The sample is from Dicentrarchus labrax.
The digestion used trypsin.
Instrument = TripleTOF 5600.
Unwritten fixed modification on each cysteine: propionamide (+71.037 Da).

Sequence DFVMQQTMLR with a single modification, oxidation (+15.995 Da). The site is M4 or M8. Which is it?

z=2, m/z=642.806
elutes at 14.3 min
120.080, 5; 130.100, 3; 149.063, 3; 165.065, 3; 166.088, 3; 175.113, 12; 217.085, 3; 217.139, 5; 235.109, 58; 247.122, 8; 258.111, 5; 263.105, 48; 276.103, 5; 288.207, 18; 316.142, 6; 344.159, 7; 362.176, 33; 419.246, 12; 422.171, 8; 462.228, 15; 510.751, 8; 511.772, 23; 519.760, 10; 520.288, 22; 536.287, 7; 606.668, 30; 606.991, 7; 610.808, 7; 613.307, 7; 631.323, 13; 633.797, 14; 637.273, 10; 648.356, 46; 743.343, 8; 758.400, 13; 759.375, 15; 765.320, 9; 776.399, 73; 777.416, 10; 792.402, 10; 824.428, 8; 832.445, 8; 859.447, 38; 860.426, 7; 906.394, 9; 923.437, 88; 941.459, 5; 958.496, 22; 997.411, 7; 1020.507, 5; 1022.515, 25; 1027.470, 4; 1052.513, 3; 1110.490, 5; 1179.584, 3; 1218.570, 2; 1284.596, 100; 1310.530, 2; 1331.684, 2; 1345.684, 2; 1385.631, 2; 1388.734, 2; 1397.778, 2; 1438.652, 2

What is seen for y4 at 520.288, y5 at 648.356 and y6 at 776.399 fits M4 and does not fit M8. With the modification at M4, the peptide reads DFVM(+15.99)QQTMLR.

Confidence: almost certain, 99%
Peak annotations: {"120.08": "imm. F", "235.11": "a2", "263.11": "b2", "276.10": "internal M(+15.99)Q", "288.21": "y2", "344.16": "b3-H2O", "362.18": "b3", "419.25": "y3", "462.23": "y7^2+", "520.29": "y4", "610.81": "parent-CH4SO^2+", "631.32": "y5-NH3", "633.80": "parent-H2O^2+", "637.27": "b5", "648.36": "y5", "758.40": "y6-H2O", "759.38": "y6-NH3", "765.32": "b6", "776.40": "y6", "859.45": "y7-CH4SO", "923.44": "y7", "997.41": "b8", "1022.52": "y8", "1110.49": "b9"}